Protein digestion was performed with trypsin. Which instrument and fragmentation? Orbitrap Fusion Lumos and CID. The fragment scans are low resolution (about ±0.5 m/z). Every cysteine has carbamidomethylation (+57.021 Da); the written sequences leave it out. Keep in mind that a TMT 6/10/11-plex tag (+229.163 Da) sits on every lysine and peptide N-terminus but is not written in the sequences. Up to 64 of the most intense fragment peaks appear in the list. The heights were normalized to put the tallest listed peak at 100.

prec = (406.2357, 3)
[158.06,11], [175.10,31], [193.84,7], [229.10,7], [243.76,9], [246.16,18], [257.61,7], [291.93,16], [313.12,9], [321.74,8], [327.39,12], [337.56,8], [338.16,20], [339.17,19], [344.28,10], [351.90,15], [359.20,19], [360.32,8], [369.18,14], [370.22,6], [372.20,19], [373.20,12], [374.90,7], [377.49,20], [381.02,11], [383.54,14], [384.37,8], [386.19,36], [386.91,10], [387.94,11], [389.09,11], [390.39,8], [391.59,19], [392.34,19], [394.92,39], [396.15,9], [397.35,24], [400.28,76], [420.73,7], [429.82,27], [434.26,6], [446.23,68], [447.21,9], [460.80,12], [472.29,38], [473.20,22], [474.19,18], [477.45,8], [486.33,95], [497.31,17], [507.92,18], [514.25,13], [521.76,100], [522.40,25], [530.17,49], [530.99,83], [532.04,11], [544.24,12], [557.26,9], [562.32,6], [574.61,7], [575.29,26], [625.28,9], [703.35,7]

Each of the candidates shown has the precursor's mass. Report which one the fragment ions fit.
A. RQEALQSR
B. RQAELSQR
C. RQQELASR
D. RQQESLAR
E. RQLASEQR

Which one? D, RQQESLAR.

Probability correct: 99%
Ion assignments: 158.06 is y1-NH3 | 175.10 is y1 | 193.84 is b1(2+) | 229.10 is y2-NH3 | 246.16 is y2 | 257.61 is b2(2+) | 321.74 is b3(2+) | 359.20 is y3 | 386.19 is b4(2+) or b1 | 400.28 is precursor-H2O(3+) | 420.73 is b5-H2O(2+) | 429.82 is b5(2+) | 446.23 is y4 | 447.21 is y4 M+1 | 486.33 is a2 or b6(2+) | 497.31 is b2-NH3 | 514.25 is b2 | 521.76 is b7(2+) | 575.29 is y5 | 703.35 is y6